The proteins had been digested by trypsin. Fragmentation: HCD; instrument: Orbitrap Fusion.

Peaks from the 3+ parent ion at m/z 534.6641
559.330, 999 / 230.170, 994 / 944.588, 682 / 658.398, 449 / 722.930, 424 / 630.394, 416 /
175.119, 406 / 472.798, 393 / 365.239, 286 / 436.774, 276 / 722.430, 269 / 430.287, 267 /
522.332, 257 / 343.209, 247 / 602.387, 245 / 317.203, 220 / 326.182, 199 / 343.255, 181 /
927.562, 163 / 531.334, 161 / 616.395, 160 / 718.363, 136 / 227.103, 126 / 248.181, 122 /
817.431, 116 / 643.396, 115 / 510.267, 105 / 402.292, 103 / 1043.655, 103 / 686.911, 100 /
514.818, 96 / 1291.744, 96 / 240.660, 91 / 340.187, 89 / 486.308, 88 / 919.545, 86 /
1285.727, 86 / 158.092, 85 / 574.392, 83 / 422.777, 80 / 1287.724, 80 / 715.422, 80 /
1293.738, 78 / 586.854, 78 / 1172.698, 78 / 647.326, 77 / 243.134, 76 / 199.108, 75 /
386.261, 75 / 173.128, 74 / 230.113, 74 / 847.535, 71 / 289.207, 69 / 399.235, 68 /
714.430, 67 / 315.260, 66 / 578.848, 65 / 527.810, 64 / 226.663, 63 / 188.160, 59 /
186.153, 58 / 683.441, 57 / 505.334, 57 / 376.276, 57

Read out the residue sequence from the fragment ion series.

Converting the precursor at m/z 534.6641 (3+) to neutral mass gives 1600.970 Da.

With water plus a proton (19.018) as the starting point, the y ladder from the C-terminus reads:
y1 175.119: +156.101 = R
y3 343.209: +168.090 = a gap (could be A + P, in either order)
y5 847.535: +504.326 = a gap (could be F + K(+229.16), in either order)
y6 944.588: +97.053 = P
y7 1043.655: +99.067 = V
y8 1172.698: +129.043 = E
Step from the last y ion to MH+: 429.28 = a gap (could be L/I + S, or T + V, after taking off the terminal +229.16, in either order)

The b series goes from the N-terminus, and its starting value is a proton (1.007):
b1 317.203: +316.196 = S with the terminal +229.16
b2 430.287: +113.084 = L/I
b3 559.330: +129.043 = E
b4 658.398: +99.068 = V

Putting the steps together: [+229.1629]-SLEVP<504.326><168.090>R. This is not a full sequence. Leu and Ile weigh the same, so both are written L.

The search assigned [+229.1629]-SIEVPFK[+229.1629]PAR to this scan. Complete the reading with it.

- FK[+229.1629]: calculated 504.326, observed 504.326
- PA: calculated 168.090, observed 168.090
Whole peptide: calculated 1600.971 Da, measured 1600.970.

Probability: 0.99
Assigned peaks:
| m/z | ion |
|---|---|
| 175.119 | y1 |
| 343.209 | y3 |
| 847.535 | y5 |
| 944.588 | y6 |
| 472.798 | y6++ |
| 1043.655 | y7 |
| 522.332 | y7++ |
| 1172.698 | y8 |
| 586.854 | y8++ |
| 643.396 | y9++ |
| 317.203 | b1 |
| 430.287 | b2 |
| 559.330 | b3 |
| 658.398 | b4 |
| 630.394 | b7++ |
| 714.430 | b9++ |
| 158.092 | y1-NH3 |
| 326.182 | y3-NH3 |
| 683.441 | y4-NH3 |
| 927.562 | y6-NH3 |
| 289.207 | a1 |
| 402.292 | a2 |
| 531.334 | a3 |
| 243.134 | int(IE) |
| 505.334 | int(FK[+229.1629]) |
| 602.387 | int(PFK[+229.1629]) |
| 230.170 | intact tag |